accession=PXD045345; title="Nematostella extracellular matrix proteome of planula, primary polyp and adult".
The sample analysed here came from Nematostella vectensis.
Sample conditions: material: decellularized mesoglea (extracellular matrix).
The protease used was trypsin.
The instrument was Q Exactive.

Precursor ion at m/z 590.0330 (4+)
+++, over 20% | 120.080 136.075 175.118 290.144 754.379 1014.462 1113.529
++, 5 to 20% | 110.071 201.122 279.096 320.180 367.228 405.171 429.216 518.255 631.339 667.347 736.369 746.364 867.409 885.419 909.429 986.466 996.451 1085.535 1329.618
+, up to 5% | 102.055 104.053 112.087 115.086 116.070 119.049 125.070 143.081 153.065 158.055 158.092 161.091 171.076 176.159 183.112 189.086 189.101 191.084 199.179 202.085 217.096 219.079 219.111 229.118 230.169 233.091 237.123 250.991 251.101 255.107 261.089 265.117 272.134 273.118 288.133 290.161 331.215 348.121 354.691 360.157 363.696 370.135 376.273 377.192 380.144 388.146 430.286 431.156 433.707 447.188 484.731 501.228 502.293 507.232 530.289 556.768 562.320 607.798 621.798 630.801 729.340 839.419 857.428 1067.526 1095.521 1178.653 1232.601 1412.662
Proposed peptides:
  [TMT6plex]-HYHSMEVFSTYDLIDDR, probability 99%
Mods: a TMT 6/10/11-plex tag on the N-terminus | Elemental formula: C102[13C]4H154N25[15N]O33S | Monoisotopic mass: 2356.0997 Da | Explained intensity: 87% | From protein: Lysyl oxidase homolog (NEMVEDRAFT_v1g115829, A7SEY3) | Precursor neutral mass: 2356.103 Da | Order not shown by the fragments: S9-T10
Identified fragments: 102.055 (immonium E), 104.053 (immonium M), 110.071 (immonium H), 112.087 (immonium R-NH3), 120.080 (immonium F), 136.075 (immonium Y), 158.092 (y1-NH3), 161.091 (internal ST-CO), 171.076 (internal ST-H2O), 175.118 (y1), 189.086 (internal ST), 191.084 (internal SM-CO), 201.122 (internal EV-CO), 219.079 (internal SM), 229.118 (internal EV), 230.169 (tag ion), 237.123 (internal TY-CO), 251.101 (internal YD-CO), 261.089 (internal ME), 265.117 (internal TY), 272.134 (y2-H2O), 273.118 (y2-NH3), 279.096 (internal YD), 290.144 (y2), 348.121 (internal SME), 360.157 (internal MEV), 367.228 (b1), 380.144 (internal TYD), 388.146 (y3-NH3), 405.171 (y3), 447.188 (internal SMEV), 501.228 (y4-NH3), 502.293 (a2), 518.255 (y4), 530.289 (b2), 621.798 (b8-H2O++), 630.801 (b8++), 631.339 (y5), 667.347 (b3), 729.340 (y6-NH3), 736.369 (b4-H2O), 746.364 (y6), 754.379 (b4), 857.428 (a5), 867.409 (b5-H2O), 885.419 (b5), 909.429 (y7), 986.466 (a6), 996.451 (b6-H2O), 1014.462 (b6), 1085.535 (a7), 1095.521 (b7-H2O), 1113.529 (b7), 1329.618 (b9-H2O)